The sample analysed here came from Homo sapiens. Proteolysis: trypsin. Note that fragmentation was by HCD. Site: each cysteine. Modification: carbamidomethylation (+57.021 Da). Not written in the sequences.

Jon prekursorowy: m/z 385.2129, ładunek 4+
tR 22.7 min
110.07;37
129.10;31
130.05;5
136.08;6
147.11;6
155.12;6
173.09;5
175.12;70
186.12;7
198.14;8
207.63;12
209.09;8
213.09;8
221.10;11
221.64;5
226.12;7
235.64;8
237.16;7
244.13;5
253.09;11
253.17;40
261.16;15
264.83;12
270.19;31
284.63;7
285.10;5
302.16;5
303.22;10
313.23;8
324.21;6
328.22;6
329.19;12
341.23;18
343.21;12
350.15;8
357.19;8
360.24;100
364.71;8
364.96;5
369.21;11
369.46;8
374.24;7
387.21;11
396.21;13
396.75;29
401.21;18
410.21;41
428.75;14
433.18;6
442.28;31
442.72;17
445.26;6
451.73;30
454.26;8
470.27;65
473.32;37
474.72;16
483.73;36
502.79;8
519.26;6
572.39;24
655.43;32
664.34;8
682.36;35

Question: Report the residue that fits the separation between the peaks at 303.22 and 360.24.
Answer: A residue mass of 57.02, that of glycine (G), matches the observed gap of 57.02.

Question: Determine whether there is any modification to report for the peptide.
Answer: Yep: oxidation on M8.

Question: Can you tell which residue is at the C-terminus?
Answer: Arginine, symbol R.

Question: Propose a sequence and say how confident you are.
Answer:
- LRAEPDHM(+15.99)VLGKR (confidence 99%)

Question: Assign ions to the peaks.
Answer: 360.24 = y3 | 175.12 = y1 | 470.27 = b4 | 410.21 = b7(2+) | 253.17 = b2-17 | 110.07 = immonium H | 473.32 = y4 | 483.73 = b8(2+) | 682.36 = b6 | 655.43 = y6-64 | 442.28 = a4 | 270.19 = b2 | 572.39 = y5 | 341.23 = b3 | 401.21 = b7-18(2+) | 474.72 = b8-18(2+) | 428.75 = y7(2+) | 343.21 = y3-17 | 369.21 = precursor-64(4+) | 253.09 = int DH | 303.22 = y2 | 369.46 = precursor-64(4+) 13C | 313.23 = a3 | 213.09 = int PD | 357.19 = int RAE | 235.64 = b4(2+) | 350.15 = int PDH | 664.34 = b6-18 | 186.12 = int GK | 237.16 = y4(2+) | 324.21 = b3-17 | 285.10 = int HM(+15.99)

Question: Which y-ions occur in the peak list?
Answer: y1, y2, y3, y4, y5 and y7.